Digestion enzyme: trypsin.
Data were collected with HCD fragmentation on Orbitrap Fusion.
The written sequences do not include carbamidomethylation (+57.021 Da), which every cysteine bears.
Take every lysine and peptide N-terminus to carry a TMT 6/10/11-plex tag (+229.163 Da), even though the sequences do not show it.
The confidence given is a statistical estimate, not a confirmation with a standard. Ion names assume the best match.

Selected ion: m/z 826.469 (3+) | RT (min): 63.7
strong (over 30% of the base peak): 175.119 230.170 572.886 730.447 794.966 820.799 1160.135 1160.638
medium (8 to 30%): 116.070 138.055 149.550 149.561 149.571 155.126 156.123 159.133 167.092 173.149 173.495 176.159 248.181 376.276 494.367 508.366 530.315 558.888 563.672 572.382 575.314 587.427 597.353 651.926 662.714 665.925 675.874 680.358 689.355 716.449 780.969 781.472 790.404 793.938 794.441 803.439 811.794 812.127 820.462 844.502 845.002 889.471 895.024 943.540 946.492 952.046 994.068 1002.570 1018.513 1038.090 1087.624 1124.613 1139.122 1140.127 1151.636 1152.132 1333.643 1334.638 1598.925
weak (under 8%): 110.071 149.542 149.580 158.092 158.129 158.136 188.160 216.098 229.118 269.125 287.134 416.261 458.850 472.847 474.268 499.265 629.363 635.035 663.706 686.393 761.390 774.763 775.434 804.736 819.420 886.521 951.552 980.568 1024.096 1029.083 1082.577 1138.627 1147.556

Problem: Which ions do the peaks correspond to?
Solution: y1 = 175.119, y4 = 474.268, y5 = 575.314, y6 = 689.355, y7 = 790.404, y8 = 889.471, y9 = 1018.513, y10 = 1147.556, y11 = 1333.643, b1 = 587.427, b2++ = 472.847, b3++ = 508.366, b4++ = 572.886, b5++ = 665.925, b6++ = 730.447, b7++ = 794.966, b8++ = 844.502, b9++ = 895.024, b10++ = 952.046, b11++ = 1002.570, b12++ = 1038.090, b13++ = 1087.624, y1-NH3 = 158.092, y2-NH3 = 287.134, b10-NH3++ = 943.540, b12-H2O++ = 1029.083, p-H2O+++ = 820.462, p-NH3+++ = 820.799, intact tag = 230.170, b8++ iso1 = 845.002, y11 iso1 = 1334.638

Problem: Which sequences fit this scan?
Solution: KKAEWEEVTNTAVER
ID confidence: 0.99

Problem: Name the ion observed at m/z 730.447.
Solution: m/z 730.447 is assigned as b6++, that is, the first 6 residues (KKAEWE), charge 2+.

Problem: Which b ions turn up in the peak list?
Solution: b1, b2, b3, b4, b5, b6, b7, b8, b9, b10, b11, b12 and b13.

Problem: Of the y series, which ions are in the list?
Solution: y1, y4, y5, y6, y7, y8, y9, y10 and y11.